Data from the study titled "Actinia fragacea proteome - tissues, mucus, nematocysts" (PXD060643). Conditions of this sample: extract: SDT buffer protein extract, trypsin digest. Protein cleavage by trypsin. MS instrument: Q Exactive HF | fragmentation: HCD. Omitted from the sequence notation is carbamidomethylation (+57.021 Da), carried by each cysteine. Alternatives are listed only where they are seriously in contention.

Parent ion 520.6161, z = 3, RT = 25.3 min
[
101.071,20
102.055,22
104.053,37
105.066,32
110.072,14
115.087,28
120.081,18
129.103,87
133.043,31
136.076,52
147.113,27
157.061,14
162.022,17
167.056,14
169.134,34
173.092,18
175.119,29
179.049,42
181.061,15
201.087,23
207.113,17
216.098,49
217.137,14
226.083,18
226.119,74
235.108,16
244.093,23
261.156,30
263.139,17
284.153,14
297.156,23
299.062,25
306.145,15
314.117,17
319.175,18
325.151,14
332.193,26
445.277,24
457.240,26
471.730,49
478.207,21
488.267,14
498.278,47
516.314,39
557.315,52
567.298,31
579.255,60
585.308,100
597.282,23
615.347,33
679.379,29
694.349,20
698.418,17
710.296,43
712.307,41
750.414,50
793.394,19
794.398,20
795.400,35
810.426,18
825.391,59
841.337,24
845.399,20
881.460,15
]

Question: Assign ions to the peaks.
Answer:
| m/z | ion |
|---|---|
| 147.113 | y1 +K |
| 261.156 | y2 +N |
| 332.193 | y3 +A |
| 445.277 | y4 +L |
| 516.314 | y5 +A |
| 679.379 | y6 +Y |
| 750.414 | y7 +A |
| 488.267 | y9(2+) +PQ |
| 498.278 | b5 |
| 585.308 | b6 +S |
| 810.426 | b8 +PQ |
| 881.460 | b9 +A |
| 129.103 | y1-18 |
| 567.298 | b6-18 |
| 284.153 | b6-18(2+) |
| 793.394 | b8-17 |
| 557.315 | a6 |
| 297.156 | internal-PQA |
| 306.145 | internal-AYA |
| 101.071 | Q immonium |
| 136.076 | Y immonium |

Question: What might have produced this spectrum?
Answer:
1. RGLGNSPQAYALANK (very strong)
Probably mixed in: EAMMTMGDR, 2+, precursor 521.21. Ions: y1 175.119, b2 201.087, y4 478.207, y5 579.255, y6 710.296, y7 841.337